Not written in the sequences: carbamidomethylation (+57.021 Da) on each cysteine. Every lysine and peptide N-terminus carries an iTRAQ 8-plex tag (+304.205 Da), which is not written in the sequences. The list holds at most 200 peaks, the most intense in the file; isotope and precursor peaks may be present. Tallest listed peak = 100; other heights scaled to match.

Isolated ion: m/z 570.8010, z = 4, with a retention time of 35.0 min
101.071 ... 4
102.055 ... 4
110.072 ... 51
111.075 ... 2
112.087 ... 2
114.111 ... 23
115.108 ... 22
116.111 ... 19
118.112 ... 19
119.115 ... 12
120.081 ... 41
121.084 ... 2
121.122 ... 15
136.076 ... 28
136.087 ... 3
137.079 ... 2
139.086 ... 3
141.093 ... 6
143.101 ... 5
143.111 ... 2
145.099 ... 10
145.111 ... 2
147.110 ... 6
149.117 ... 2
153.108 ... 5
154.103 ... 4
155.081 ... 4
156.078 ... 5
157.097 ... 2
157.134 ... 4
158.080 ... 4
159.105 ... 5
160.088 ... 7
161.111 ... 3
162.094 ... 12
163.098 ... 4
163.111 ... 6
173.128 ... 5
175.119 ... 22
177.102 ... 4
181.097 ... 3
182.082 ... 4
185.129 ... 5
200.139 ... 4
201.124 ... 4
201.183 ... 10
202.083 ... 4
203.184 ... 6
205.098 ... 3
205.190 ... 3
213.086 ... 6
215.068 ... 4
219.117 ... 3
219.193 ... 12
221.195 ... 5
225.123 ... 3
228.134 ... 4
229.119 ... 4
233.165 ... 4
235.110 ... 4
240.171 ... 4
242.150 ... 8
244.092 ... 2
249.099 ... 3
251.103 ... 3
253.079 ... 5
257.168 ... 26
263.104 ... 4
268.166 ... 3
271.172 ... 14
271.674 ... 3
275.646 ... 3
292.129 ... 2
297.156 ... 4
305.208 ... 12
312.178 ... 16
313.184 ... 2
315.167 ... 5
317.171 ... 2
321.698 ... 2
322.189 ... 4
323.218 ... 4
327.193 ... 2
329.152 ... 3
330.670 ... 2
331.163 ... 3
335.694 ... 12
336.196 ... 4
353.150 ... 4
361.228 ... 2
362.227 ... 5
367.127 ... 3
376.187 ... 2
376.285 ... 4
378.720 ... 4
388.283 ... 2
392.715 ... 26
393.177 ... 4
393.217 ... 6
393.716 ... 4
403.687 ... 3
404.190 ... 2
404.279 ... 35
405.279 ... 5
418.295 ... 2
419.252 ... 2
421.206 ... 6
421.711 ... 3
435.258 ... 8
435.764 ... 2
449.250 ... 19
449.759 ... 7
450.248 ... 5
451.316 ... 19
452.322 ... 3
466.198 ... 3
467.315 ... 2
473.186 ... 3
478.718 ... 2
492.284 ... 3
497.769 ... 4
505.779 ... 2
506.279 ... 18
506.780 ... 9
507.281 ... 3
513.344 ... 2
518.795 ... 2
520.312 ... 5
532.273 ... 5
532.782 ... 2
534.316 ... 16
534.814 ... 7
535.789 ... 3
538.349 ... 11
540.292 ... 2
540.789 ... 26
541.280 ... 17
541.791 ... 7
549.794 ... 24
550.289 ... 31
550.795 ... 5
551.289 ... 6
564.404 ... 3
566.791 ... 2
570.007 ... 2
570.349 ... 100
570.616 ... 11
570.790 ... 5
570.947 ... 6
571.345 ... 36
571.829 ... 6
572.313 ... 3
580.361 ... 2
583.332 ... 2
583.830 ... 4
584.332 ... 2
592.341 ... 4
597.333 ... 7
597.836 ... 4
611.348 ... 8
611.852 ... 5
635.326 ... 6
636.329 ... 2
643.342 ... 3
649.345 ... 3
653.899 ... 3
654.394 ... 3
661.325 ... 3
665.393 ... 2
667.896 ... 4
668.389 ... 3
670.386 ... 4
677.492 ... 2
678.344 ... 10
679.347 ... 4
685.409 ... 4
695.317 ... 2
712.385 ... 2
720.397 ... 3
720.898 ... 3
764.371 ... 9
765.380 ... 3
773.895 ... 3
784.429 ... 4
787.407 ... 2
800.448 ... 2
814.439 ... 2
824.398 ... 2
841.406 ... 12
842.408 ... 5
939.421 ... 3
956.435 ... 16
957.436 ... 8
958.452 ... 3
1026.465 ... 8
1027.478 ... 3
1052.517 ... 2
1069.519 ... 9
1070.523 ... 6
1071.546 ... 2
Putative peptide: VHENLNSIIDYQTHHR
Estimated probability: 0.99
Modified residues: only the fixed ones | Elemental formula: C92[13C]7H154N31[15N]O30 | Monoisotopic mass: 2279.1714 Da | Precursor error: +1.5 ppm | Intensity explained: 49% | Backbone bonds with an ion: 15 of 15 | From protein: Transmembrane emp24 domain-containing protein 7 (C7M84_007700, A0A3R7QBM8) | Order taken from the database: none
Peaks accounted for: 101.071 Q immonium; 102.055 E immonium; 110.072 H immonium; 111.075 H immonium iso1; 112.087 R-NH3 immonium; 114.111 reporter ion; 115.108 reporter ion; 116.111 reporter ion; 118.112 reporter ion; 119.115 reporter ion; 121.122 reporter ion; 136.076 Y immonium; 137.079 Y immonium iso1; 173.128 internal-SI-CO; 175.119 y1; 200.139 internal-NL-CO; 201.124 internal-SI; 202.083 internal-NS; 225.123 y3^2; 228.134 internal-NL; 229.119 internal-ID; 244.092 internal-EN; 271.172 b2^2; 271.674 b2^2 iso1; 275.646 y4^2; 292.129 internal-YQ; 297.156 internal-LNS-H2O; 312.178 y2; 313.184 y2 iso1; 315.167 internal-LNS; 330.670 y5-H2O^2; 331.163 y5-NH3^2; 335.694 b3^2; 336.196 b3^2 iso1; 376.285 a1; 392.715 b4^2; 393.177 internal-YQT; 393.217 b4^2 iso1; 393.716 b4^2 iso2; 404.279 b1; 405.279 b1 iso1; 421.206 y6^2; 421.711 y6^2 iso1; 449.250 b5^2; 478.718 y7^2; 497.769 b6-NH3^2; 506.279 b6^2; 506.780 b6^2 iso1; 507.281 b6^2 iso2; 513.344 a2; 532.273 y4-H2O; 540.789 b7-H2O^2; 541.280 b7-NH3^2; 549.794 b7^2; 550.289 y4; 551.289 y4 iso1; 597.333 b8-H2O^2; 597.836 b8-H2O^2 iso1; 635.326 y10^2; 661.325 y5-NH3; 670.386 b3; 678.344 y5; 679.347 y5 iso1; 720.397 b10^2; 720.898 b10^2 iso1; 784.429 b4; 841.406 y6; 842.408 y6 iso1; 939.421 y7-NH3; 956.435 y7; 957.436 y7 iso1; 1069.519 y8; 1070.523 y8 iso1
Probable co-eluting peptide: GTGEDFDFSK (3+), giving 451.316 y1; 538.349 y2; 649.345 b4; 764.371 b5; 800.448 y4; 1026.465 b7

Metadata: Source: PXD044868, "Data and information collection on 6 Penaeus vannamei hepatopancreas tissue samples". In terms of species, the sample is from Penaeus vannamei. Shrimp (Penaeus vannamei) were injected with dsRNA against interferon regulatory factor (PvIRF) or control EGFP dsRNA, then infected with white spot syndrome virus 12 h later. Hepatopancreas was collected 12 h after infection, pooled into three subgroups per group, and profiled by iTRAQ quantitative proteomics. Sample conditions: material: hepatopancreas; treatment: white spot syndrome virus infection; time: 12 h post infection. The digesting enzyme was trypsin. Instrument: Q Exactive HF.